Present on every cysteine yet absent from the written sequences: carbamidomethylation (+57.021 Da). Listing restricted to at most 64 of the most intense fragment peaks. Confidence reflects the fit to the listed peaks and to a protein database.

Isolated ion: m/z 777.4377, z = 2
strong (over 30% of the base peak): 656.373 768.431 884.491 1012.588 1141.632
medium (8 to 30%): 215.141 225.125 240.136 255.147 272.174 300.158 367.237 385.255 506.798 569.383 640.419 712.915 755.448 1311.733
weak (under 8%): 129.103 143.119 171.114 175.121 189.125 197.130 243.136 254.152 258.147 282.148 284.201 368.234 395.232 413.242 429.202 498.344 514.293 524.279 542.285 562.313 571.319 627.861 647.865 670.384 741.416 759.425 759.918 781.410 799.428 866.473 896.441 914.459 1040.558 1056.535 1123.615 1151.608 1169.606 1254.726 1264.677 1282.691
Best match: ELGLEKEDAALLPR [firm, 99%]
Modifications: none | Chemical formula: C68H116N18O23 | Precursor mass error: +9.5 ppm | Intensity explained: 92% | Cleavages seen: 13 of 13 | Protein match: Killer cell lectin-like receptor subfamily G member 2 (KLRG2, A4D1S0) | Location: 223-236 | Species: Homo sapiens | Measured neutral mass: 1552.861 Da | Residues whose order the peaks leave open: none
Annotation: LG-CO internal 143.119, LG internal 171.114, y1+ 175.121, a2+ 215.141, b2-H2O+ 225.125, EK-H2O internal 240.136, b2+ 243.136, y2-NH3+ 255.147, EK internal 258.147, y2+ 272.174, b3-H2O+ 282.148, LGL internal 284.201, b3+ 300.158, y3-NH3+ 368.234, y3+ 385.255, b4-H2O+ 395.232, b4+ 413.242, y4+ 498.344, y9++ 506.798, a5+ 514.293, b5-H2O+ 524.279, b5+ 542.285, y10-H2O++ 562.313, y5+ 569.383, y10++ 571.319, y11++ 627.861, y6+ 640.419, y12-NH3++ 647.865, y12++ 656.373, b6+ 670.384, y13++ 712.915, y7+ 755.448, parent-H2O++ 768.431, b7-H2O+ 781.410, b7+ 799.428, y8-H2O+ 866.473, y8+ 884.491, b8-H2O+ 896.441, b8+ 914.459, y9+ 1012.588, b10+ 1056.535, y10-H2O+ 1123.615, y10+ 1141.632, b11-H2O+ 1151.608, b11+ 1169.606, y11+ 1254.726, b12+ 1282.691, y12+ 1311.733

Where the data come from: The biological source of the sample is Homo sapiens. Enzymatic digestion was performed using trypsin. The fragmentation method was HCD.